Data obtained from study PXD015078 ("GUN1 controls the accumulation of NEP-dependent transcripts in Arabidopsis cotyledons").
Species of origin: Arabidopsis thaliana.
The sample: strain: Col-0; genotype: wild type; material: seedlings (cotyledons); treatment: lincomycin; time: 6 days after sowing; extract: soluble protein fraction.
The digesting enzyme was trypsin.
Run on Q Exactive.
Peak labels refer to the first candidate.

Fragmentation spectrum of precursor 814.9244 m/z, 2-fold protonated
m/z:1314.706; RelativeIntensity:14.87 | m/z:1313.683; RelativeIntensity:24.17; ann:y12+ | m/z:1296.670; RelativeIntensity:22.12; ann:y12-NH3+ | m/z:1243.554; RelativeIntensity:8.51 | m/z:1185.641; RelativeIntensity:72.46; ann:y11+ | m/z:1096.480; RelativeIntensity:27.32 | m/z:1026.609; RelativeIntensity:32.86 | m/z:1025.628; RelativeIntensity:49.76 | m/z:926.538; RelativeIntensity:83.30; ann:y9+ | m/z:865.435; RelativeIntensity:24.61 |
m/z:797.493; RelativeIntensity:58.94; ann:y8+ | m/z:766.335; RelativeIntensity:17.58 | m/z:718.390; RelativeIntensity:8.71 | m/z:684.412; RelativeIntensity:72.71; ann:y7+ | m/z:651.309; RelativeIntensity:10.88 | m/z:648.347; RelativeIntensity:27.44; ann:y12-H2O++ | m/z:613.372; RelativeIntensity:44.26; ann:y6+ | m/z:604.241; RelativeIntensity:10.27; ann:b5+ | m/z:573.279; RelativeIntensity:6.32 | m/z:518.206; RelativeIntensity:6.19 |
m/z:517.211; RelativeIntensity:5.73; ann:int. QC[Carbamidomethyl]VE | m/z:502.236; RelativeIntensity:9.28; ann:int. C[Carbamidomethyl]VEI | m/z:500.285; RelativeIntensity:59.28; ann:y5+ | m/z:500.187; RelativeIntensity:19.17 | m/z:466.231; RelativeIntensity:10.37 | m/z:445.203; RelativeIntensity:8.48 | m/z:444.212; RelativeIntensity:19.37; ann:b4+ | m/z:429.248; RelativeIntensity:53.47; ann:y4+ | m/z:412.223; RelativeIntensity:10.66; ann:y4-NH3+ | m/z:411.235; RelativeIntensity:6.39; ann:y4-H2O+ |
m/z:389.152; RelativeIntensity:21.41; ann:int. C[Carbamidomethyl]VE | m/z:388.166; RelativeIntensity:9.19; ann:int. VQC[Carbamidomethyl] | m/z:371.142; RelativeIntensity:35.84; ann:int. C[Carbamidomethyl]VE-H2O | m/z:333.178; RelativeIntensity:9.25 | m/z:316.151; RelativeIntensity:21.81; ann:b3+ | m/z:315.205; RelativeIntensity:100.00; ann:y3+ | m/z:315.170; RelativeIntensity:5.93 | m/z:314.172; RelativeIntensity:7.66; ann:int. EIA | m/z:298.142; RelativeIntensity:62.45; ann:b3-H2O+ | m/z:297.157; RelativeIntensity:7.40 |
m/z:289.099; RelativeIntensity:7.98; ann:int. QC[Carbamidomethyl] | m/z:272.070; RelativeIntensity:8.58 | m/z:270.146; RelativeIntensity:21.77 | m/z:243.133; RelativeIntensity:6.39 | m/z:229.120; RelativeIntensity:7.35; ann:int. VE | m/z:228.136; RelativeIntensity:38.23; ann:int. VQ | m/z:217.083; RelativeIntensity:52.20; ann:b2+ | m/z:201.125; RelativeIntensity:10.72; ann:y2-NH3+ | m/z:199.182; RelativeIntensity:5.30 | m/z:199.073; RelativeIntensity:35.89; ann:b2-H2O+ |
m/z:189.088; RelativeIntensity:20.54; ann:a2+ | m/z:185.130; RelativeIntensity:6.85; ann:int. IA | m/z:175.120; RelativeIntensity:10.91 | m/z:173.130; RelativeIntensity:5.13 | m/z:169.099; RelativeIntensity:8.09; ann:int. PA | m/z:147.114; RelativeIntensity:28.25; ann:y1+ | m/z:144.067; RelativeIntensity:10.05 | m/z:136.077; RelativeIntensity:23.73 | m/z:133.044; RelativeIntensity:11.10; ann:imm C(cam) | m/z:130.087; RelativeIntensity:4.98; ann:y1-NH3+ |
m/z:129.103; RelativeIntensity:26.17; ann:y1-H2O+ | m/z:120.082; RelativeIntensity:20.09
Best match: DTVQC[Carbamidomethyl]VEIAIANPAK [near certain]
PTMs: carbamidomethylation on C5
Mass error: +6.3 ppm
Share of listed intensity explained: 74%
Cleavages seen: 12 of 14
Order not shown by the fragments: D1-T2, P13-A14